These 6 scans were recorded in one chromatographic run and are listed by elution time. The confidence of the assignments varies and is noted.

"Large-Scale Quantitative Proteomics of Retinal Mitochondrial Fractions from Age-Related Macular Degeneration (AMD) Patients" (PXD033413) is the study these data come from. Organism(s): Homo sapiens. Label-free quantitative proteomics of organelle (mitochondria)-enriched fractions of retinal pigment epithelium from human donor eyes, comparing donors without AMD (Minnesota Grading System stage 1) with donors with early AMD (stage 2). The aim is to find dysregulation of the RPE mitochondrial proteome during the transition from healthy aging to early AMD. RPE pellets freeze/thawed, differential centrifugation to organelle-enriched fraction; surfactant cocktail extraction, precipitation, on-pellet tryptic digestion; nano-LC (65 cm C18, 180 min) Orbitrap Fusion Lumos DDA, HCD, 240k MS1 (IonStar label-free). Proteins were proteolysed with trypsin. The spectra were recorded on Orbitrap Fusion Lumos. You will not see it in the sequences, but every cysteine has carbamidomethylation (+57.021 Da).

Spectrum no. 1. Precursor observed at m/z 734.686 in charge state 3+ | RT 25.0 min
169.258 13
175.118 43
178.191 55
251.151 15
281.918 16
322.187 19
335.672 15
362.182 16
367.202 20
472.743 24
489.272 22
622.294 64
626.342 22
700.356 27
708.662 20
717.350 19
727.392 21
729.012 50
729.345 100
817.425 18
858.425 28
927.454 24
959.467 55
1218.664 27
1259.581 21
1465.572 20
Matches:
* RRPYGSPEGQDTMTHNSLR (probable, 90%)
Formula: C90H144N32O31S
Bond coverage: 7 of 18
Order not shown by the fragments: R1-E8, G9-D11, N16-L18
Identified fragments: 175.12 [y1], 489.27 [y4], 622.29 [b11(2+)], 626.34 [y5], 700.36 [b6-NH3], 727.39 [y6], 729.01 [p-NH3(3+)], 729.35 [b13-H2O(2+)], 858.43 [y7], 959.47 [y8], 1259.58 [y11]

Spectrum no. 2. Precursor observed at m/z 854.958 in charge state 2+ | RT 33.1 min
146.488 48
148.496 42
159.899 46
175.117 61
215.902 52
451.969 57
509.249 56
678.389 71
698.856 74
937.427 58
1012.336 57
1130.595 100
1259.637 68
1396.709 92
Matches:
* KAIHEVFEVGVTSHR (probable, 90%)
Formula: C76H121N23O22
Bond coverage: 5 of 14
Order not shown by the fragments: K1-I3, F7-H14
Identified fragments: 175.12 [y1], 678.39 [b6], 698.86 [y12(2+)], 1130.60 [y10], 1259.64 [y11], 1396.71 [y12]

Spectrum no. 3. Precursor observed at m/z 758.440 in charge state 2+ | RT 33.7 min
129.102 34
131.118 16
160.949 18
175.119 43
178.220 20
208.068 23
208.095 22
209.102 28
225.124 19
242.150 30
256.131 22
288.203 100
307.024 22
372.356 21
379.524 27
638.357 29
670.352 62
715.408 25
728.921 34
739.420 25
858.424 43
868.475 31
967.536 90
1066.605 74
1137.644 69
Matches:
* KLHAVVETLVNHR (confident, 99%)
Formula: C67H114N22O18
Bond coverage: 6 of 12
Order not shown by the fragments: K1-H3, T8-H12
Identified fragments: 175.12 [y1], 739.42 [y6], 868.48 [y7], 967.54 [y8], 1066.61 [y9], 1137.64 [y10]

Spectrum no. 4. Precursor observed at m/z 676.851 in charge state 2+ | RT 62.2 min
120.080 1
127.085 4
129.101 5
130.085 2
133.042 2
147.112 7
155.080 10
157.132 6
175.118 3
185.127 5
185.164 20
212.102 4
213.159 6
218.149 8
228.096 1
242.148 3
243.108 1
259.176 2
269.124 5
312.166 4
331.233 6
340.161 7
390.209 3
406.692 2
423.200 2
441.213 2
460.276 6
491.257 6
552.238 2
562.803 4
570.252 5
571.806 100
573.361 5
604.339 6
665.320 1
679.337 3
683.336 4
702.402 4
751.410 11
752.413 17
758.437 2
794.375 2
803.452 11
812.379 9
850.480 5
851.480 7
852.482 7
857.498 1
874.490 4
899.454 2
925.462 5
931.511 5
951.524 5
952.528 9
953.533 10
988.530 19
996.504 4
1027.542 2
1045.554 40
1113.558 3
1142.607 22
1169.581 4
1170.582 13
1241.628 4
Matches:
* LAGCTVFITGASR (probable, 90%)
Formula: C58H97N17O18S
Bond coverage: 9 of 12
Order not shown by the fragments: L1-A2, G10-S12
Identified fragments: 120.08 [imm. F], 133.04 [imm. C(cam)], 157.13 [a2], 175.12 [y1], 185.13 [b2], 242.15 [b3], 390.21 [y4], 491.26 [y5], 604.34 [y6], 751.41 [y7], 850.48 [y8], 951.52 [y9]

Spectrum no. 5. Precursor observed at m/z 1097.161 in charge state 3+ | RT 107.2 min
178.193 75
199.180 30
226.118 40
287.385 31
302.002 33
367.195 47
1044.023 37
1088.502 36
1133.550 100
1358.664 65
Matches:
* APPTPPPSTDTAPQPDSSLEILPEEEDEGADS (possible, 60%)
Identified fragments: 226.12 [int. PQ], 367.20 [b4], 1133.55 [b12], 1358.66 [b14]

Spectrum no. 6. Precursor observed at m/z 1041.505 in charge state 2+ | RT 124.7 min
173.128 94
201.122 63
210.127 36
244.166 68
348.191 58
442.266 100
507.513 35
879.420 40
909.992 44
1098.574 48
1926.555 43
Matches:
* TVFYTNEEWELLDPTPK (probable, 90%)
Formula: C97H140N20O31
Bond coverage: 5 of 16
Order not shown by the fragments: T1-V2, Y4-E8, W9-D13, P14-T15, P16-K17
Identified fragments: 173.13 [a2], 201.12 [b2], 244.17 [y2], 348.19 [b3], 442.27 [y4], 1098.57 [y9]